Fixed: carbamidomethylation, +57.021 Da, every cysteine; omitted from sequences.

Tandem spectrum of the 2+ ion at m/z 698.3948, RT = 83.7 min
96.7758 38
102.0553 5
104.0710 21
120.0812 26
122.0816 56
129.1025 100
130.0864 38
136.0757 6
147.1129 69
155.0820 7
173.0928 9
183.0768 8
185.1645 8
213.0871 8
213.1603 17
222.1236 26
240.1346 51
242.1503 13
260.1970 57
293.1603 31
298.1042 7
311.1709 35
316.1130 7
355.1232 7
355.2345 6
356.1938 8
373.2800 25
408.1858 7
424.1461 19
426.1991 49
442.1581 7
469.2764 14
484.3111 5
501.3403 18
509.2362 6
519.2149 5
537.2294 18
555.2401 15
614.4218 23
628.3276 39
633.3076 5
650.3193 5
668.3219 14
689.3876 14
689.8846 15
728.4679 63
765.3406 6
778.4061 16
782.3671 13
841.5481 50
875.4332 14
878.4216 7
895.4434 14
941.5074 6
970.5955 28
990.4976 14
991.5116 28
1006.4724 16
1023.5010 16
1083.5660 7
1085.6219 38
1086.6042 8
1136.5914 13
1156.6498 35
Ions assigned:
- imm E, 102.06
- y1-H2O, 129.10
- y1-NH3, 130.09
- y1, 147.11
- b2-H2O, 222.12
- b2, 240.13
- int LQ, 242.15
- y2, 260.20
- b3-H2O, 293.16
- int ADE-H2O, 298.10
- b3, 311.17
- int ADE, 316.11
- int LQI, 355.23
- int NLQ, 356.19
- y3, 373.28
- b4-H2O, 408.19
- b4, 426.20
- int LNLQ, 469.28
- y4-NH3, 484.31
- y4, 501.34
- b5-H2O, 537.23
- b5, 555.24
- y5, 614.42
- b6-H2O, 650.32
- b6, 668.32
- precursor-H2O(2+), 689.39
- precursor-NH3(2+), 689.88
- y6, 728.47
- b7-NH3, 765.34
- b7, 782.37
- y7, 841.55
- b8-NH3, 878.42
- b8, 895.44
- y8, 970.60
- b9-NH3, 1006.47
- b9, 1023.50
- y9, 1085.62
- b10, 1136.59
- y10, 1156.65
Sequence: (-17.03)-QKADELNLQILK, high, 99%
Modified residues: cyclisation to pyroglutamate on the N-terminus
Chemical formula: C62H106N16O20
Calculated monoisotopic mass: 1394.7769 Da
Mass error: -1.3 ppm
Source protein: Protein AroA(G) (aroA, P39912)
Protein's organism: Bacillus subtilis
Precursor neutral mass: 1394.775 Da
Order not fixed by the main ion series: Q1-K2

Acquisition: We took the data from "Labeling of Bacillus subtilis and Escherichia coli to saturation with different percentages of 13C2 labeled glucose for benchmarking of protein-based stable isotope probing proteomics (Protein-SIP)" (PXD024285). Species listed for the study: Escherichia coli and Bacillus subtilis subsp. subtilis 6051-HGW. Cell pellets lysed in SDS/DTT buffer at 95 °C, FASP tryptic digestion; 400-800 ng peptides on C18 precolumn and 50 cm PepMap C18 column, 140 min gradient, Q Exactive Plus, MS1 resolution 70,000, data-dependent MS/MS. Recorded for this sample: strain: ATCC 6051; material: cells; medium: Bacillus minimal medium with glucose; treatment: glucose-2-13C labeling; dose: 0% 13C2 glucose (natural abundance). Proteins were digested with trypsin. Instrument: Q Exactive Plus; fragmentation: HCD.